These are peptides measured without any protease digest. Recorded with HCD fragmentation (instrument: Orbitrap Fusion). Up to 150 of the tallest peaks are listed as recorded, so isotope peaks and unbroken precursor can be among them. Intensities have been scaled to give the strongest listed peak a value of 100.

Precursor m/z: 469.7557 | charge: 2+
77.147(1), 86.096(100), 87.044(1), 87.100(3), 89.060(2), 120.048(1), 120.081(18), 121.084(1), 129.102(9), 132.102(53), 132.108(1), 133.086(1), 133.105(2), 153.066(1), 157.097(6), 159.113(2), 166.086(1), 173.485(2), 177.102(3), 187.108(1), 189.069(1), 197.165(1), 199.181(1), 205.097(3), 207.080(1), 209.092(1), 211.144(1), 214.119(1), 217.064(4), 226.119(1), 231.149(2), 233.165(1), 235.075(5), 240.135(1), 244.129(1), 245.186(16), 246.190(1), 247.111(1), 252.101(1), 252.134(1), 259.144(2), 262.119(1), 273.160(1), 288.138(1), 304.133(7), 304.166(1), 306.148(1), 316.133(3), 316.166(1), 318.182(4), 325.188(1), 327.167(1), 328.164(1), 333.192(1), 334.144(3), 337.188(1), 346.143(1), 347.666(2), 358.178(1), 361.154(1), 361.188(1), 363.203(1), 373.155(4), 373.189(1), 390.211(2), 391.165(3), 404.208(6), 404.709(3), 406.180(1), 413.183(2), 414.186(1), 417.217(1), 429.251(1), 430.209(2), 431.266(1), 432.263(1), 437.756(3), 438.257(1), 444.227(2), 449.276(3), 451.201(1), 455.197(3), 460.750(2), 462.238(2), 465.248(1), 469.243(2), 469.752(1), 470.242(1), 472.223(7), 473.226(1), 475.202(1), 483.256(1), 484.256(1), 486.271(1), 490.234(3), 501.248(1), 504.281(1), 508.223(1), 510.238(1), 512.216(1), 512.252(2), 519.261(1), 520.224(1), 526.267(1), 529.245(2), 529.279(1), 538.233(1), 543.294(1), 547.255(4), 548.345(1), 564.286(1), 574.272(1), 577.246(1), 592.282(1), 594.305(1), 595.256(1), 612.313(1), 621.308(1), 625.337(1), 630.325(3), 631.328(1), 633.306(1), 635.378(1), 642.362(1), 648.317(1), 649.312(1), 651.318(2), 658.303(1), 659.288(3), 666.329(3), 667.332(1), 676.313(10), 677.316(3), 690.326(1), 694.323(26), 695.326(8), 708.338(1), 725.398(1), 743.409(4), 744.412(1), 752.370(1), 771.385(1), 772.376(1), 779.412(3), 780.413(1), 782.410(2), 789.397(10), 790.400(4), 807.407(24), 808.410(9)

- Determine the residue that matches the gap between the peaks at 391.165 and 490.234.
  gap=99.069; residue=valine (V); residue mass=99.068

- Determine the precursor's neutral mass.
  A neutral mass of 937.497 Da follows from (m/z − 1.00728) × 2.

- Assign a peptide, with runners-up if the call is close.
  GVM[+15.9949]SVGFLL
Confidence in the match: 0.95

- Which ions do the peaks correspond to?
  imm(L/I) 86.10 | y1 132.10 | b7 694.32 | b8 807.41 | imm(F) 120.08 | y2 245.19 | b7-H2O 676.31 | b8-H2O 789.40 | a2 129.10 | b8 13C 808.41 | b7 13C 695.33 | b3 304.13 | b5-H2O 472.22 | b2 157.10 | internal-M[+15.9949]S 235.08 | internal-GFL 318.18 | internal-M[+15.9949]S-H2O 217.06 | b6 547.26 | b8-H2O 13C 790.40 | b8-CH4SO 743.41 | b4-H2O 373.16 | y4 449.28 | internal-GF 205.10 | imm(L/I) 13C 87.10 | a7 666.33 | b7-H2O 13C 677.32 | a8 779.41 | b5 490.23 | internal-VM[+15.9949]S 334.14 | internal-GF-CO 177.10 | b7-CH4SO 630.33 | internal-VM[+15.9949]S-H2O 316.13 | b4 391.17 | p-CH4SO 2+ 437.76 | y1 13C 133.11 | a5 462.24 | internal-SV-CO 159.11 | b6-H2O 529.25 | p-H2O 2+ 460.75 | y7 782.41 | internal-SV 187.11 | p 2+ 469.75 | b8-CH4SO 13C 744.41 | a8 13C 780.41 | imm(F) 13C 121.08 | y2 13C 246.19 | b5-H2O 13C 473.23 | internal-SVG 244.13 | a6 519.26 | b6-CH4SO 483.26 | y6 635.38 | p-CH4SO 2+ 13C 438.26 | internal-M[+15.9949]S-CO 207.08 | internal-VM[+15.9949] 247.11 | a7 13C 667.33 | b7-CH4SO 13C 631.33 | b3-CH4SO 240.14 | b4-CH4SO 327.17 | internal-SVG-H2O 226.12 | internal-VGF 304.17 | y5 548.35 | y4-H2O 431.27

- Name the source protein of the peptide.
  Cytosolic Fe-S cluster assembly factor NUBP1 (NUBP1, P53384), residues 127 to 135.

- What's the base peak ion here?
  At m/z 86.096 the ion is imm(L/I), which denotes the immonium ion of leucine or isoleucine.